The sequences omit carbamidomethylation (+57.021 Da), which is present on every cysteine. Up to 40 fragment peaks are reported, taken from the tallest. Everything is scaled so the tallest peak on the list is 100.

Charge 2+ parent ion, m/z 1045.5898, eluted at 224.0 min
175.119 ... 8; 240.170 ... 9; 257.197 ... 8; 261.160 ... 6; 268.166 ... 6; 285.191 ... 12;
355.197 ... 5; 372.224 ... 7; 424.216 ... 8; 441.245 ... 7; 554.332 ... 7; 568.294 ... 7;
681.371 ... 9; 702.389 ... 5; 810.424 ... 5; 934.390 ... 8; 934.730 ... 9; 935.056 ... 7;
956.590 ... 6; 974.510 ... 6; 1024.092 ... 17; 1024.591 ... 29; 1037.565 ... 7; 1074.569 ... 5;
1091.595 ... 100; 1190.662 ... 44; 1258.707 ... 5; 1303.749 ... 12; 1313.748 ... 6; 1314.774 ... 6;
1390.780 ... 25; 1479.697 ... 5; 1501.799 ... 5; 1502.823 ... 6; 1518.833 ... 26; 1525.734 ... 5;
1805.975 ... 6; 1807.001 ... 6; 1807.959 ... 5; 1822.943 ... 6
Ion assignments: 175.119 y1 +R, 568.294 y5, 681.371 y6 +I, 810.424 y7 +E, 1091.595 y10 +PAL, 1190.662 y11 +V, 1303.749 y12 +I, 1390.780 y13 +S, 1518.833 y14 +Q, 1805.975 y17 +SSI, 285.191 b2 +(+43.01)-KI, 372.224 b3 +S, 1074.569 y10-NH3, 1501.799 y14-NH3, 268.166 b2-NH3, 355.197 b3-NH3, 441.245 b4-H2O, 554.332 b5-H2O, 257.197 a2
Candidate peptides: {"(+43.01)-KISSIQSIVPALEIANAHR": "99%"}
Mods: carbamylation on the N-terminus; Formula: C91H156N28O28; Monoisotopic mass: 2089.1644 Da; Error: +0.3 ppm; Explained intensity: 64%; Bond coverage: 11 of 18; Protein: 60 kDa heat shock protein, mitochondrial (HSPD1, P10809); Position in protein: 250-268; Species: Homo sapiens; Neutral mass: 2089.165 Da; Residues the ladder does not order: K1-I2, S4-I5, P10-L12, A15-H18

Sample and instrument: The biological material was derived from Homo sapiens. Experimental condition: strain: LoVo. Digested with trypsin. For these spectra the fragmentation method was HCD.